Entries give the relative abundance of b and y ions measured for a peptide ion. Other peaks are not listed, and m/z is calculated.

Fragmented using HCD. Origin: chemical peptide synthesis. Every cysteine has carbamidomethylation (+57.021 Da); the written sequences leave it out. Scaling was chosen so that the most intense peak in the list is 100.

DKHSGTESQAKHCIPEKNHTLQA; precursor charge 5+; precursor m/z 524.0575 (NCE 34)
(191.098,11) = b(3)^2+
(218.114,48) = y(2)
(234.614,9) = b(4)^2+
(244.129,82) = b(2)
(263.124,13) = b(5)^2+
(313.648,21) = b(6)^2+
(314.166,24) = y(8)^3+
(378.170,39) = b(7)^2+
(381.188,34) = b(3)
(421.686,26) = b(8)^2+
(436.209,26) = b(12)^3+
(437.556,6) = y(11)^3+
(468.220,24) = b(4)
(485.715,23) = b(9)^2+
(489.553,90) = b(13)^3+
(519.272,36) = y(9)^2+
(525.242,20) = b(5)
(527.248,100) = b(14)^3+
(559.599,11) = b(15)^3+
(585.281,18) = b(11)^2+
(592.305,28) = y(15)^3+
(621.316,26) = y(16)^3+
(626.289,31) = b(6)
(645.311,45) = b(17)^3+
(653.810,18) = b(12)^2+
(664.330,31) = y(17)^3+
(683.325,13) = b(18)^3+
(683.347,13) = y(6)
(724.359,18) = y(12)^2+
(729.012,19) = b(19)^3+
(733.826,73) = b(13)^2+
(755.332,22) = b(7)
(762.694,21) = b(20)^3+
(790.368,48) = b(14)^2+
(800.389,15) = b(21)^3+
(931.471,13) = y(16)^2+

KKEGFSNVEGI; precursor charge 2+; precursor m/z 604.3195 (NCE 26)
(132.102,19) = y(1)
(189.123,49) = y(2)
(257.197,8) = b(2)
(318.166,19) = y(3)
(386.240,6) = b(3)
(396.206,4) = b(7)^2+
(417.234,5) = y(4)
(443.261,2) = b(4)
(445.740,20) = b(8)^2+
(510.261,100) = b(9)^2+
(531.277,2) = y(5)
(538.772,47) = b(10)^2+
(590.330,14) = b(5)
(618.309,3) = y(6)
(677.362,5) = b(6)
(765.378,1) = y(7)
(791.405,11) = b(7)
(822.399,1) = y(8)
(890.473,35) = b(8)
(951.442,2) = y(9)
(1019.516,26) = b(9)
(1076.537,8) = b(10)
(1079.537,4) = y(10)

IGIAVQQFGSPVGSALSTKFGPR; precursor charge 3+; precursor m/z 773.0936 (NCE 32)
(171.113,35) = b(2)
(175.119,37) = y(1)
(272.172,10) = y(2)
(284.197,70) = b(3)
(329.193,22) = y(3)
(355.234,71) = b(4)
(396.722,8) = y(7)^2+
(453.264,10) = y(8)^2+
(454.302,27) = b(5)
(476.262,24) = y(4)
(488.782,8) = y(9)^2+
(532.298,7) = y(10)^2+
(560.809,26) = y(11)^2+
(582.361,8) = b(6)
(604.357,8) = y(5)
(658.870,92) = y(13)^2+
(702.386,34) = y(14)^2+
(705.404,11) = y(6)
(710.420,7) = b(7)
(730.896,75) = y(15)^2+
(792.436,42) = y(7)
(804.431,100) = y(16)^2+
(868.460,59) = y(17)^2+
(905.520,30) = y(8)
(921.510,17) = b(19)^2+
(932.489,86) = y(18)^2+
(976.557,24) = y(9)
(982.023,33) = y(19)^2+
(1001.541,16) = b(10)
(1017.542,43) = y(20)^2+
(1063.589,12) = y(10)
(1102.595,14) = y(22)^2+
(1120.611,41) = y(11)
(1316.732,35) = y(13)
(1460.786,12) = y(15)

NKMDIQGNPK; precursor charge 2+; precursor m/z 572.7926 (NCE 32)
(147.113,66) = y(1)
(243.145,14) = b(2)
(244.166,28) = y(2)
(415.230,13) = y(4)
(451.724,9) = y(8)^2+
(515.771,26) = y(9)^2+
(543.289,23) = y(5)
(656.373,20) = y(6)
(771.400,100) = y(7)
(901.420,13) = b(8)
(902.440,91) = y(8)